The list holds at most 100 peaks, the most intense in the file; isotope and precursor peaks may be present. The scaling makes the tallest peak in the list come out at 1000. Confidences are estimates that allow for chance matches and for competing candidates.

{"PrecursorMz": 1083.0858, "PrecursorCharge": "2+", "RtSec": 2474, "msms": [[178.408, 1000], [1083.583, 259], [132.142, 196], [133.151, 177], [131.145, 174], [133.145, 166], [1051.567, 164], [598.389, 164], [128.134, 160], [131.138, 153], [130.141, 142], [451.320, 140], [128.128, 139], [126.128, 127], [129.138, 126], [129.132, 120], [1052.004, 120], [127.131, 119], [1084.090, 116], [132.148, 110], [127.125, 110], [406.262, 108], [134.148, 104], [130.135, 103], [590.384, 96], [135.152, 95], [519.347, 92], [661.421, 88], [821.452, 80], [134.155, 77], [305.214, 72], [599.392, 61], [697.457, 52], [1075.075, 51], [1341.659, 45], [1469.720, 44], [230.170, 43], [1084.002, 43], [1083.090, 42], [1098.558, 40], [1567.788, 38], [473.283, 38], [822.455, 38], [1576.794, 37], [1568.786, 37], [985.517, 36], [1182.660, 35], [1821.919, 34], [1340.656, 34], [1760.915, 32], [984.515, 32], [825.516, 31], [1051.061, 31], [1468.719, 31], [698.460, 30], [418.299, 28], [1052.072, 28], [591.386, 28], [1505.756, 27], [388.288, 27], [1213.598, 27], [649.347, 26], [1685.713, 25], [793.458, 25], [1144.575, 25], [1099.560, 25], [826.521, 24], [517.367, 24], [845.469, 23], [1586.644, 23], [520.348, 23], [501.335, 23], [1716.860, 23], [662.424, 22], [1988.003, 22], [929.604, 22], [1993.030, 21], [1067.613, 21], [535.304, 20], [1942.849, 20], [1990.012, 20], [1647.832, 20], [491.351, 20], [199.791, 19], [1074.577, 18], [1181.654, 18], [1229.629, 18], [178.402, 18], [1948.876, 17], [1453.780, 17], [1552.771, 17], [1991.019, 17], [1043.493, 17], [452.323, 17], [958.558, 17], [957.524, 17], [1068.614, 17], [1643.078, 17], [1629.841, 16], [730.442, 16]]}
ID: [+304.2071]-TLAAC[+57.0215]YNNQQVFK[+304.2071] (99%)
Modified residues: a TMTpro tag on the N-terminus, carbamidomethylation on C5 and a TMTpro tag on K13; Theoretical neutral mass: 2164.1596 Da; Bond coverage: 11 of 12; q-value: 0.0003; Protein: Squalene synthase (FDFT1, P37268); Species: Homo sapiens; Precursor neutral mass: 2164.157 Da; Specificity: one end was not made by the enzyme; Residues whose order the peaks leave open: N8-Q9
Fragment assignments: 451.32: y1, 598.39: y2, 697.46: y3, 825.52: y4, 1067.61: y6, 1181.65: y7, 406.26: b1, 519.35: b2, 590.38: b3, 661.42: b4, 821.45: b5, 984.52: b6, 1098.56: b7, 1340.66: b9, 1468.72: b10, 1567.79: b11, 501.34: b2-H2O, 491.35: a2, 793.46: a5, 1074.58: precursor-NH3^2, 1083.09: precursor^2, 305.21: whole tag, 126.13: tag reporter, 127.13: tag reporter, 127.13: tag reporter, 128.13: tag reporter, 128.13: tag reporter, 129.13: tag reporter, 129.14: tag reporter, 130.14: tag reporter, 130.14: tag reporter, 131.14: tag reporter, 131.15: tag reporter, 132.14: tag reporter, 132.15: tag reporter, 133.15: tag reporter, 133.15: tag reporter, 134.15: tag reporter, 134.16: tag reporter, 135.15: tag reporter, 452.32: y1+i, 520.35: b2+i, 591.39: b3+i, 599.39: y2+i, 662.42: b4+i, 698.46: y3+i, 822.46: b5+i, 826.52: y4+i, 985.52: b6+i, 1068.61: y6+i, 1099.56: b7+i, 1341.66: b9+i, 1469.72: b10+i, 1568.79: b11+i

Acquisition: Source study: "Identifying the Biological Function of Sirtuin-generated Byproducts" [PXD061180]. The sample was taken from Homo sapiens. Digestion enzyme: trypsin. Instrument: Orbitrap Fusion Lumos; fragmentation: HCD.